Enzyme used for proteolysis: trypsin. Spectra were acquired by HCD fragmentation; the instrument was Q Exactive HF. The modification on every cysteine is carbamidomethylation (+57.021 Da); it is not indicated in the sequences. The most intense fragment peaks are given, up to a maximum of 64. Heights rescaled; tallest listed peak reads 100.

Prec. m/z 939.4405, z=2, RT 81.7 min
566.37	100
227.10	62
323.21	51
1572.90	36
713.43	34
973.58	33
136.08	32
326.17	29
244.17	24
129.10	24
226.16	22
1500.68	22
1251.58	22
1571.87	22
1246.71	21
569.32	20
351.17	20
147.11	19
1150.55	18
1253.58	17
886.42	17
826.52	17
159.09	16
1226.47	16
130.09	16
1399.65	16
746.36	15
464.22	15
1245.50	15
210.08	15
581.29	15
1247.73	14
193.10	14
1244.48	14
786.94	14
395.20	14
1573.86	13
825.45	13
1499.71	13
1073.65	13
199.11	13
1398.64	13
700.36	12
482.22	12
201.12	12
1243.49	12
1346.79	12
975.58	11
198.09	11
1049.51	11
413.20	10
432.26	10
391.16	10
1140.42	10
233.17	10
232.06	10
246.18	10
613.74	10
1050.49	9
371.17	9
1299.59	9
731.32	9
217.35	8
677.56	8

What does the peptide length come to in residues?
Residue count: 15.

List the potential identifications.
ASGYTFTTYWMHWVK
Probability correct: 99%

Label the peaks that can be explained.
mz,ion
136.08,immonium Y
129.10,y1-H2O
1251.58,y9
569.32,y4
147.11,y1
1150.55,y8
886.42,y6
159.09,immonium W
130.09,y1-NH3
1399.65,y10 13C
1499.71,y11
1398.64,y10
700.36,y5
198.09,b3-H2O
1049.51,y7
432.26,y3
246.18,y2

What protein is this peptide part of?
ScFv 6H8 protein (scFv 6H8, Q7TQM2), residues 24 to 38.

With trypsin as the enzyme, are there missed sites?
No.

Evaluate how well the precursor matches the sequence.
The m/z should be 939.4376 in theory, so the error is +3.1 ppm.